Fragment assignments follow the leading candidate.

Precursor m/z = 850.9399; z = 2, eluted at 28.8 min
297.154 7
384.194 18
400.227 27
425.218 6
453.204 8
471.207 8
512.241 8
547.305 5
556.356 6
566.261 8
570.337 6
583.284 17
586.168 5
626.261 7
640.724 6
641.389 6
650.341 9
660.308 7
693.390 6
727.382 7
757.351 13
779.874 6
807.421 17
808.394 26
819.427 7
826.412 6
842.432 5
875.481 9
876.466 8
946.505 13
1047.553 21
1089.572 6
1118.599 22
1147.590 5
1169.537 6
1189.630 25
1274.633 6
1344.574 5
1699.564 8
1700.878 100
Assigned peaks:
ion	m/z
y3+ +PRQ	400.227
y5+ +GL	570.337
y8+ +SFA	875.481
y9+ +A	946.505
y10+ +T	1047.553
y11+ +A	1118.599
y12+ +A	1189.630
y16++	807.421
b4+	384.194
b5+ +Q	512.241
b6+ +A	583.284
b9+ +ATA	826.412
y13-H2O++	650.341
b6-NH3+	566.261
b9-H2O+	808.394
prec-NH3++	842.432
prec+	1700.878
PAQ internal	297.154
Best candidate: SPAQQAATASFAGLPRQ
Estimated confidence: 0.99
PTMs: none | Molecular formula: C73H117N23O24 | Mass error: +0.6 ppm | Share of listed intensity explained: 70% | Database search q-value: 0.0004 | Source protein: Uncharacterized protein (CHLRE_08g375050v5, A8IZF3) | Residues: 271-287 | Species: Chlamydomonas reinhardtii | Residues whose order the peaks leave open: P2-Q4, S10-A12, G13-L14, P15-Q17

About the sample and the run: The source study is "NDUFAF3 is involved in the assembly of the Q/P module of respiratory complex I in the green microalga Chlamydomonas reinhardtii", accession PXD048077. The biological material was derived from Chlamydomonas reinhardtii. Sample details: material: purified mitochondria; extract: immunoprecipitation eluate. Enzyme: trypsin. Data were collected on Q Exactive.